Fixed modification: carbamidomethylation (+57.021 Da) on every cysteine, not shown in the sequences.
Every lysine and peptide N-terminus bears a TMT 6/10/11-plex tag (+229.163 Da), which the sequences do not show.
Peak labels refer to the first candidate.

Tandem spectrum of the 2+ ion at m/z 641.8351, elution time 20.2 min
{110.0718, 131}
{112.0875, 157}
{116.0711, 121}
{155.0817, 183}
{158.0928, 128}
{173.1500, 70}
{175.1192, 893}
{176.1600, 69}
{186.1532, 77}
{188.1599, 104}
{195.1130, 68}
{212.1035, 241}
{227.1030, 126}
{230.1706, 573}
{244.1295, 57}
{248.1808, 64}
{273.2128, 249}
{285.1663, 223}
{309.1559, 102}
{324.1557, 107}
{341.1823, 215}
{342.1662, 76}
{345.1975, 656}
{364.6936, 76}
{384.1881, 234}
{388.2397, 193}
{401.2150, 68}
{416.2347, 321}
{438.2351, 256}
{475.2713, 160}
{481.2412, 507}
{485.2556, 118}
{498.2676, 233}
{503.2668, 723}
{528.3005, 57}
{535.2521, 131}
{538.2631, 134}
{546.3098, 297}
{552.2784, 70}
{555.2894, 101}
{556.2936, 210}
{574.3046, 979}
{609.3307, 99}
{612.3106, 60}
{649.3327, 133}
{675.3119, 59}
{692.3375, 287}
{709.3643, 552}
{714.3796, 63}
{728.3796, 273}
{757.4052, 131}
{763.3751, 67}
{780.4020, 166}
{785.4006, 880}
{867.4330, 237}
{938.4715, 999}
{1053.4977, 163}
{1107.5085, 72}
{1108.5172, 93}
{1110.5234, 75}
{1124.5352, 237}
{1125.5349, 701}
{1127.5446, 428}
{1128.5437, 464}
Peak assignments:
mz,ion
175.12,y1+
401.22,y3+
498.27,y4+
555.29,y5+
612.31,y6+
709.36,y7+
780.40,y8+
867.43,y9+
938.47,y10+
345.20,b1+
416.23,b2+
503.27,b3+
574.30,b4+
728.38,b6+
785.40,b7+
158.09,y1-NH3+
384.19,y3-NH3+
481.24,y4-NH3+
538.26,y5-NH3+
692.34,y7-NH3+
763.38,y8-NH3+
485.26,b3-H2O+
556.29,b4-H2O+
388.24,a2+
475.27,a3+
546.31,a4+
757.41,a7+
155.08,int. PG
195.11,int. PP
212.10,int. PGG
227.10,int. PE
309.16,int. PGGP
324.16,int. PPE
535.25,int. PGGPPE
112.09,imm. R-NH3
230.17,whole tag
First choice: DASAPGGPPER, 0.99
Modifications: only the fixed ones; Calculated monoisotopic mass: 1281.6516 Da; Error: +3.1 ppm; Intensity explained: 71%; Backbone bonds with an ion: 9 of 10; Source protein: Endoplasmic reticulum junction formation protein lunapark (Lnpk, Q7TQ95); Order not fixed by the main ion series: P9-E10

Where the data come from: Sample from Mus musculus. Digested with trypsin. Data were collected on Q Exactive HF.